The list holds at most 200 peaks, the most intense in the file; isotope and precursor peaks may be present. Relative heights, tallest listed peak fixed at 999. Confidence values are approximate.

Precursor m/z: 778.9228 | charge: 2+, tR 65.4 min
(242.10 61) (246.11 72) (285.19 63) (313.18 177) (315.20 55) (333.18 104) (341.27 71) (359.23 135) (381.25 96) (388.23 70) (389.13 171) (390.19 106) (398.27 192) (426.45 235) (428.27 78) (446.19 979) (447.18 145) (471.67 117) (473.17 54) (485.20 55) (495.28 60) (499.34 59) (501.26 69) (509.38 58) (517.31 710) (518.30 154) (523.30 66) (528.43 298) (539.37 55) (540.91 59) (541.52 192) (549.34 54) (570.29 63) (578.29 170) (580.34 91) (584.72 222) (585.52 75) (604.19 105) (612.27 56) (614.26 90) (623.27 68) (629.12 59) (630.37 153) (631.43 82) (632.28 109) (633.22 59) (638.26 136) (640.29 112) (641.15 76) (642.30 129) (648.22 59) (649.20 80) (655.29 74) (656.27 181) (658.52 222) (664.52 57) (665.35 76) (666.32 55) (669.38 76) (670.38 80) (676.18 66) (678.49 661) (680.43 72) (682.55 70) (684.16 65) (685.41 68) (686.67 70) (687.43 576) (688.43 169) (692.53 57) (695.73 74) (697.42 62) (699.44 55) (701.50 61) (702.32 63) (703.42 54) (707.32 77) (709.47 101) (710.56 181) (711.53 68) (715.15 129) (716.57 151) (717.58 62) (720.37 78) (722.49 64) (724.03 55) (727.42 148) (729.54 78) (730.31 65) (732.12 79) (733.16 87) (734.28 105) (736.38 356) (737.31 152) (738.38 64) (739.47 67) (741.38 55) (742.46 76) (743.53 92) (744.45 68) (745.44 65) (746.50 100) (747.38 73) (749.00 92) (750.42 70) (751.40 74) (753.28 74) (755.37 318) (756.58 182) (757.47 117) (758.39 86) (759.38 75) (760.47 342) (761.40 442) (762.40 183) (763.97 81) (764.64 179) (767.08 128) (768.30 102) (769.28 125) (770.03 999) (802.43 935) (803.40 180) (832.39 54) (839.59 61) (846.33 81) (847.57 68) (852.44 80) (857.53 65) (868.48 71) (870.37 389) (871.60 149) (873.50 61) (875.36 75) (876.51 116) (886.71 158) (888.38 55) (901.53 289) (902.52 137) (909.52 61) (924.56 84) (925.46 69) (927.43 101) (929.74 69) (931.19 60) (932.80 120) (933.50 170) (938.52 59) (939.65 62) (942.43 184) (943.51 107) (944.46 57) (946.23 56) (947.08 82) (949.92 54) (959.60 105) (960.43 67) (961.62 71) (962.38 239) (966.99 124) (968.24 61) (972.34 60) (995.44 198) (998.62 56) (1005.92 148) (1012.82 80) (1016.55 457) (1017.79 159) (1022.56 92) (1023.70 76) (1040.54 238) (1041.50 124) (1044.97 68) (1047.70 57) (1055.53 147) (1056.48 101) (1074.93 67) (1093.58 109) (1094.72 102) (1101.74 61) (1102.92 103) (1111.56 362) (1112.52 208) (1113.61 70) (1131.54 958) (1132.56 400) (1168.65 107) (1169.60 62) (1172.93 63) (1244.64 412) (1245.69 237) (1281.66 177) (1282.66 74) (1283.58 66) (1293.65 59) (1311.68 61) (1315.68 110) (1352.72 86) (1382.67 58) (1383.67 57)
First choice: AGLALDDVDGLASLAR (prob. 99%)
Chemical formula: C66H113N19O24
Monoisotopic mass: 1555.8206 Da
Share of listed intensity explained: 44%
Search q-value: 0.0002
Source protein: Cytidylate kinase (cmk, A0A1E7YN10)
Location: 50-65
Neutral mass: 1555.831 Da
Residues the ladder does not order: G2-L3
Ion assignments: b3 (242.10) | y2 (246.11) | a4 (285.19) | b4 (313.18) | y3-18 (341.27) | y3 (359.23) | a5 (398.27) | y4-18 (428.27) | y4 (446.19) | y4 isotope (447.18) | y5-18 (499.34) | y5 (517.31) | y5 isotope (518.30) | b6-18 (523.30) | y6 (630.37) | y6 isotope (631.43) | b7-18 (638.26) | b7 (656.27) | y13^2 (658.52) | y7-18 (669.38) | y7-17 (670.38) | y7 (687.43) | y7 isotope (688.43) | y15^2 (743.53) | b8 (755.37) | precursor-18^2 (770.03) | y8 (802.43) | y8 isotope (803.40) | b9-18 (852.44) | b9 (870.37) | y9 (901.53) | y9 isotope (902.52) | b10-18 (909.52) | b10 (927.43) | y10 (1016.55) | b11-18 (1022.56) | b11-18 isotope (1023.70) | b11 (1040.54) | b11 isotope (1041.50) | b12-18 (1093.58) | b12 (1111.56) | b12 isotope (1112.52) | y11 (1131.54) | y11 isotope (1132.56) | y12 (1244.64) | y12 isotope (1245.69) | b14-18 (1293.65) | b14 (1311.68) | y13 (1315.68) | b15 (1382.67) | b15 isotope (1383.67)

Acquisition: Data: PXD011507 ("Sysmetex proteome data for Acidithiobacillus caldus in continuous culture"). Sampled organism(s): Acidithiobacillus caldus. Sample details: strain: DSM 8584; genome: GCF_000175575.2; setting: axenic continuous culture, 38 °C; medium: Mackintosh basal salt medium with 5 mM potassium tetrathionate, pH 2.0. The proteins underwent trypsin digestion. Mass spectrometer: LTQ Orbitrap Elite. Fragmentation method: CID. The fragment scans are low resolution (about ±0.5 m/z).